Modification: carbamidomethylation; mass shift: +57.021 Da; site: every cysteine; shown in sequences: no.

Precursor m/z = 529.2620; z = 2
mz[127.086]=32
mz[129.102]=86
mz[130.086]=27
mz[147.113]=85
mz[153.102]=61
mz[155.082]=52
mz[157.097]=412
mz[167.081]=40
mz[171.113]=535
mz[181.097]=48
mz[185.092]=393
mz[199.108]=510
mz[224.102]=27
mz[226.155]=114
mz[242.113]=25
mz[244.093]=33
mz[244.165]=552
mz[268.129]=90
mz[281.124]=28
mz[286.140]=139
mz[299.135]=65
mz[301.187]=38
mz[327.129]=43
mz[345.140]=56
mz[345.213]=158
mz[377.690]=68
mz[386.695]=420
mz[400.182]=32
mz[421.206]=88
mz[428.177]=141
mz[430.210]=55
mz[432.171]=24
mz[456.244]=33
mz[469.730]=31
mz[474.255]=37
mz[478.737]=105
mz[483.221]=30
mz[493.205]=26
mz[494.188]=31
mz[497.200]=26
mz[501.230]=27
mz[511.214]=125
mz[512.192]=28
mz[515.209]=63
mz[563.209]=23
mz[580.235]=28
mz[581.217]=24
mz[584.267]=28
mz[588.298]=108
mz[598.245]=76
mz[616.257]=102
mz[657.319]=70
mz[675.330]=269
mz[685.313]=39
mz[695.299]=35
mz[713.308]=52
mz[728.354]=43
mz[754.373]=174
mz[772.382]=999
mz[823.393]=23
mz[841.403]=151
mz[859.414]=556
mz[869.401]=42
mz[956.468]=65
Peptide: TPSPSNETPK (confidence 99%)
Modified residues: none | Calculated monoisotopic mass: 1056.5088 Da | Precursor mass error: +0.7 ppm | Bonds covered: 9 of 9 | Protein: Myristoylated alanine-rich C-kinase substrate (MARCKS, P29966) | Residues: 143-152 | Organism: Homo sapiens | Neutral mass: 1056.509 Da
Fragment matches: 147.113 = y1 | 244.165 = y2 | 345.213 = y3 | 474.255 = y4 | 588.298 = y5 | 675.330 = y6 | 772.382 = y7 | 386.695 = y7²⁺ | 859.414 = y8 | 430.210 = y8²⁺ | 956.468 = y9 | 478.737 = y9²⁺ | 199.108 = b2 | 286.140 = b3 | 584.267 = b6 | 713.308 = b7 | 129.102 = y1-H2O | 130.086 = y1-NH3 | 226.155 = y2-H2O | 456.244 = y4-H2O | 657.319 = y6-H2O | 754.373 = y7-H2O | 377.690 = y7-H2O²⁺ | 841.403 = y8-H2O | 421.206 = y8-H2O²⁺ | 469.730 = y9-H2O²⁺ | 181.097 = b2-H2O | 268.129 = b3-H2O | 695.299 = b7-H2O | 171.113 = a2 | 685.313 = a7 | 157.097 = int(PS-CO) | 167.081 = int(PS-H2O) | 185.092 = int(PS) | 244.093 = int(NE) | 281.124 = int(PSN-H2O) | 299.135 = int(PSN) | 327.129 = int(NET-H2O) | 345.140 = int(NET) | 428.177 = int(PSNE) | 432.171 = int(SNET) | 483.221 = int(PSPSN)

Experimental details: Source organism: Homo sapiens. Recorded for this sample: clinical group: histologically normal; time: fetal; material: brain; extract: basic reversed-phase peptide fractionation; method: basic reversed-phase fractionation, LTQ Orbitrap Elite; fraction: 18. MS2 fragmentation method: HCD.